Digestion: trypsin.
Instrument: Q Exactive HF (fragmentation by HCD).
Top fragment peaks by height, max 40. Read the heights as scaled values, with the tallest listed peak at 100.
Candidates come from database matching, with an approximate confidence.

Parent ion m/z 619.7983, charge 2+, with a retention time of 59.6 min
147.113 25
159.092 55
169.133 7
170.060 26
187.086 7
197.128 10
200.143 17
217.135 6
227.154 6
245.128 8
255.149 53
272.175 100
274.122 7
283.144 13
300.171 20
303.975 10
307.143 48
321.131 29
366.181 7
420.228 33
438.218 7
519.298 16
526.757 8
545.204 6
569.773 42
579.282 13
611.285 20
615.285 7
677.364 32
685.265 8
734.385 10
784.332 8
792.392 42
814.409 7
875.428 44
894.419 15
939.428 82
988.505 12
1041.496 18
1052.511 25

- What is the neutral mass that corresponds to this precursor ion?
  1237.582 Da, the result of (m/z minus 1.00728) times 2.

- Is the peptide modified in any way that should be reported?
  Yes, it bears oxidation on M3 and carbamidomethylation on C9.

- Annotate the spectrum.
  y1 (147.113); Imm-W (159.092); a2 (272.175); internal-LC[Carbamidomethyl] (274.122); b2 (300.171); y2 (307.143); y3 (420.228); y4 (519.298); y9^2 (526.757); parent-NH3^2 (611.285); y6 (677.364); y7 (792.392); y8-CH4SO (875.428); y8 (939.428); y9 (1052.511)

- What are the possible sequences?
  1. WLM[Oxidation]DGTVLC[Carbamidomethyl]K	0.99

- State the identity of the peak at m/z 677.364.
  The peak at m/z 677.364 is y6: the last 6 residues (GTVLCK), charge 1+.

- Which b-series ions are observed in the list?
  b2.

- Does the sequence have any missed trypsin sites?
  Missed cleavages: none.